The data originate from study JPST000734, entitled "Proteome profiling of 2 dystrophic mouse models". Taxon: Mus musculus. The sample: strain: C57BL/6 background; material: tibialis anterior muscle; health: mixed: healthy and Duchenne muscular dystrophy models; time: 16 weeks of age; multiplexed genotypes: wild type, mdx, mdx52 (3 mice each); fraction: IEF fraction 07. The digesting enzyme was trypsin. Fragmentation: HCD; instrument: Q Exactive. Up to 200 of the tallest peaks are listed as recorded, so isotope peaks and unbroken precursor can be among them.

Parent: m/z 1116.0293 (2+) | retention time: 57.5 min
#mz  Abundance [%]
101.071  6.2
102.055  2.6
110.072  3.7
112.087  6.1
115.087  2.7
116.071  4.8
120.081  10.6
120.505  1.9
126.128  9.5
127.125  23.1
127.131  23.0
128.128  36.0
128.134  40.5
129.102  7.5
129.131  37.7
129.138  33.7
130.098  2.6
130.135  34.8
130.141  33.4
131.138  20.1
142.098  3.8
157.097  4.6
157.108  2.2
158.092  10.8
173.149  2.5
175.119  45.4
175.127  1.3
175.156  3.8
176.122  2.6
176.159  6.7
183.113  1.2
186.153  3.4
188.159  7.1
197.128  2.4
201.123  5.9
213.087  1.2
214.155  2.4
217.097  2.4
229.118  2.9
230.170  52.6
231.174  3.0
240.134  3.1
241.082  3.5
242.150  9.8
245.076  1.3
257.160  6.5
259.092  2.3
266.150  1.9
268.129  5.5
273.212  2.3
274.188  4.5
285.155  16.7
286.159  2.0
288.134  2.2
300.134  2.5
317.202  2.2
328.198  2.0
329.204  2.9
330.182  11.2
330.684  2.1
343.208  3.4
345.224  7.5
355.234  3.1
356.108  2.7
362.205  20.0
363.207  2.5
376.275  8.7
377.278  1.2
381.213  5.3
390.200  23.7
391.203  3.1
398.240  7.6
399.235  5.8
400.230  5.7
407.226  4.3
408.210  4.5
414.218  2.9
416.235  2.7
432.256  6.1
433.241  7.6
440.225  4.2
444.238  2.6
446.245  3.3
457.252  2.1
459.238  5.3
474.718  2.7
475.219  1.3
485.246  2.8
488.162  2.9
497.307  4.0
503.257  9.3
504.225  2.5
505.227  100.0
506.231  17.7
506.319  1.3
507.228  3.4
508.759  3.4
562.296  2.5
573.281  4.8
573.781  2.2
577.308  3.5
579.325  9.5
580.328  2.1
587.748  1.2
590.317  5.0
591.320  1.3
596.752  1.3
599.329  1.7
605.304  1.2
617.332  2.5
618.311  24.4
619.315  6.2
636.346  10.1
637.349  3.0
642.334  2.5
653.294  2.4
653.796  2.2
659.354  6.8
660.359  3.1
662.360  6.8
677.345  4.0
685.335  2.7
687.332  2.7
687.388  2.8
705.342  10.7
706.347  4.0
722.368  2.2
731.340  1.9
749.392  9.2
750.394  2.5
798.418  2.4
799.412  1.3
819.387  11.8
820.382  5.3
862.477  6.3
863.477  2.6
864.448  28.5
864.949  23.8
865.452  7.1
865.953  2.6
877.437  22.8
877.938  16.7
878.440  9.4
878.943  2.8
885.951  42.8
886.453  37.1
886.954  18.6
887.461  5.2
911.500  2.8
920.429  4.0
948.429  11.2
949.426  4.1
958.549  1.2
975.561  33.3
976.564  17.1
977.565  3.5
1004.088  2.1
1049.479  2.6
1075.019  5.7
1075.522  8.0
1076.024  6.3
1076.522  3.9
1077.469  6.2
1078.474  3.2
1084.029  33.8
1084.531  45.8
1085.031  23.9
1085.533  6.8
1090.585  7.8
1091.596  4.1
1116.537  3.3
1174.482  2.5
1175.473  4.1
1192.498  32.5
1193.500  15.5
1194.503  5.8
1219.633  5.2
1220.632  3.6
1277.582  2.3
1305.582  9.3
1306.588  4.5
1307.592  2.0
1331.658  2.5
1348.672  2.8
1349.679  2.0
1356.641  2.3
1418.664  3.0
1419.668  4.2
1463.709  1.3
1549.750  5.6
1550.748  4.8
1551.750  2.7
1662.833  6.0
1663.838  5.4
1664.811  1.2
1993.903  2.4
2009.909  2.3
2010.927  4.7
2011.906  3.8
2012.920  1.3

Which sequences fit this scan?
(tmt)-C(cam)DLSNEEDILSM(ox)FSAVR 0.99

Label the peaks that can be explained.
y1	175.119
y2	274.188
y3	345.224
y4	432.256
y5	579.325
b1	390.200
b2	505.227
b3	618.311
b4	705.342
b5	819.387
b6	948.429
b7	1077.469
b8	1192.498
b9	1305.582
b10	1418.664
y1-H2O	157.108
y1-NH3	158.092
y2-NH3	257.160
y3-NH3	328.198
y5-NH3	562.296
y6-CH4SO	662.360
y7-CH4SO	749.392
y8-CH4SO	862.477
y9-CH4SO	975.561
y10-CH4SO	1090.585
y11-CH4SO	1219.633
y12-CH4SO	1348.672
y14-CH4SO	1549.750
y15-CH4SO	1662.833
b4-H2O	687.332
b8-H2O	1174.482
b8-NH3	1175.473
a1	362.205
a3	590.317
a4	677.345
a6	920.429
a7	1049.479
a9	1277.582
parent-CH4SO++	1084.029
int NEED	488.162
E immonium	102.055
R-NH3 immonium	112.087
F immonium	120.081
whole tag	230.170
reporter ion	126.128
reporter ion	127.125
reporter ion	127.131
reporter ion	128.128
reporter ion	128.134
reporter ion	129.131
reporter ion	129.138
reporter ion	130.135
reporter ion	130.141
reporter ion	131.138
y1 13C	176.122
whole tag 13C	231.174
a1 13C	363.207
b1 13C	391.203
b2 13C	506.231
y5 13C	580.328
a3 13C	591.320
b3 13C	619.315
b4 13C	706.347
y7-CH4SO 13C	750.394
y8-CH4SO 13C	863.477
b6 13C	949.426
y9-CH4SO 13C	976.564
y9-CH4SO 13C2	977.565
b7 13C	1078.474
parent-CH4SO++ 13C	1084.531
parent-CH4SO++ 13C2	1085.031
parent-CH4SO++ 13C3	1085.533
y10-CH4SO 13C	1091.596
b8 13C	1193.500
b8 13C2	1194.503
y11-CH4SO 13C	1220.632
b9 13C	1306.588
b9 13C2	1307.592
y12-CH4SO 13C	1349.679
b10 13C	1419.668
y14-CH4SO 13C	1550.748
y14-CH4SO 13C2	1551.750
y15-CH4SO 13C	1663.838